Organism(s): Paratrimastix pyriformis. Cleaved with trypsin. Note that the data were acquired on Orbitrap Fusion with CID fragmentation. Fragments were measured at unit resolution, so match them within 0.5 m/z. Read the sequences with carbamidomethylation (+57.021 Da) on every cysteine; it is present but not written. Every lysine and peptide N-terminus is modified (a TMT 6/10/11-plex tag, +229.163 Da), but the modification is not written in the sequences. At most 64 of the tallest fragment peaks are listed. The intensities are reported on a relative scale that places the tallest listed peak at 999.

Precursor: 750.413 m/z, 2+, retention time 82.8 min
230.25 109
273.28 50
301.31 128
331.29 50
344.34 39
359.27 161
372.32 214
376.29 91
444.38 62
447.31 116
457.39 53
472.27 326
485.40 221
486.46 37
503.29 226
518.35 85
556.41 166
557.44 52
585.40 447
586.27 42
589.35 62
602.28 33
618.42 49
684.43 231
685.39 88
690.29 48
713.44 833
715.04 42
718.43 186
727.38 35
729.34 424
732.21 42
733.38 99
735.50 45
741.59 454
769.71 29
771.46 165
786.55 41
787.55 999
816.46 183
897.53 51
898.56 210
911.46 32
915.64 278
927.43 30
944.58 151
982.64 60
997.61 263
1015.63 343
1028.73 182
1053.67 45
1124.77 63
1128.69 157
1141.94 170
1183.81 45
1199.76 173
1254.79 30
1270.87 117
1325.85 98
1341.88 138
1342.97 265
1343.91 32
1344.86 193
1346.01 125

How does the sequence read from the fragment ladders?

A neutral mass of 1498.811 Da follows from the precursor at m/z 750.413 with charge 2+.

y-ion ladder, read starting at the C-terminus, from H2O plus a proton (19.018):
y? 503.29: +484.27 = a stretch that the mass alone does not identify
y? 729.34: +226.05 = a gap that could be E + P, or L/I + L/I
y? 816.46: +87.12 = S
y? 944.58: +128.12 = Q
y? 1015.63: +71.05 = A
y? 1128.69: +113.06 = L/I
y? 1199.76: +71.07 = A
From the last y ion to the whole peptide (MH+): 300.06 = A with the terminal +229.16

b series, reading in from the N-terminus, initial value a proton (1.007):
b1 301.31: +300.30 = A with the terminal +229.16
b2 372.32: +71.01 = A
b3 485.40: +113.08 = L/I
b4 556.41: +71.01 = A
b5 684.43: +128.02 = Q
b6 771.46: +87.03 = S
b8 997.61: +226.15 = a gap that could be E + P, or L/I + L/I
b9 1183.81: +186.20 = W
b10 1254.79: +70.98 = A
b11 1325.85: +71.06 = A
Difference between MH+ less water and the last b ion: 155.96 = R

So far the sequence reads AALAQS<gap 226.15>WAAR, with masses in place of the unread parts. L = Leu or Ile.

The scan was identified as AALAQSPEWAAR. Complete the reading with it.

PE accounts for the 226.15 gap (calc. 226.095).
Its calculated mass is 1498.810 Da, and the precursor gives 1498.811.

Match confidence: secure, 99%
Ion assignments:
ion	m/z
a1	273.28
b1	301.31
a2	344.34
b2	372.32
a3	457.39
b3	485.40
b3 M+1	486.46
y4	503.29
b4	556.41
b4 M+1	557.44
b5	684.43
b5 M+1	685.39
y6	729.34
precursor-H2O^2	741.59
b6	771.46
y7	816.46
y8-NH3	927.43
y8	944.58
b8	997.61
y9	1015.63
y10	1128.69
b9	1183.81
y11	1199.76
b10	1254.79
b11	1325.85